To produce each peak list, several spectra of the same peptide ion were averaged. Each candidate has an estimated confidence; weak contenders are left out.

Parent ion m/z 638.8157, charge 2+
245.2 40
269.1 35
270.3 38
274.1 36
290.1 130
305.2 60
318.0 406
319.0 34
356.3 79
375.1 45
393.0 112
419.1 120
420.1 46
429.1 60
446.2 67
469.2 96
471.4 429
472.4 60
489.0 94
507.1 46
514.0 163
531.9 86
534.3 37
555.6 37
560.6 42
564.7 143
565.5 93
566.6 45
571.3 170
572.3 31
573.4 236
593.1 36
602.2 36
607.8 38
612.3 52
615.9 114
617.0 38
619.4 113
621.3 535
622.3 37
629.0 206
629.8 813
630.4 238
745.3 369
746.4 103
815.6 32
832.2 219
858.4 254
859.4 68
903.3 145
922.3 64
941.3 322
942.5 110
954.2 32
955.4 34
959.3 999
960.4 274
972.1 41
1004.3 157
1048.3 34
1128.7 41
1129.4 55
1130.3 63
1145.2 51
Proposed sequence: MWTLDPIDGTK, secure
Modified residues: none | Calculated monoisotopic mass: 1275.6169 Da | Intensity explained: 49% | Source protein: 3'(2'),5'-bisphosphate nucleotidase (tol1, O94505) | Residues whose order the peaks leave open: D5-I7, G9-K11
Identified fragments: a2 = 290.1; y3 = 305.2; b2 = 318.0; b3 = 419.1; y4 = 420.1; y9-H2O++ = 471.4; y10++ = 573.4; y6-H2O = 612.3; p-H2O++ = 629.8; y7 = 745.3; y7 13C = 746.4; y8 = 858.4; y8 13C = 859.4; y9 = 959.3; y9 13C = 960.4

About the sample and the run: Sample organism: Schizosaccharomyces pombe. The spectra were recorded with CID fragmentation. Fragment m/z values are accurate only to about 0.5.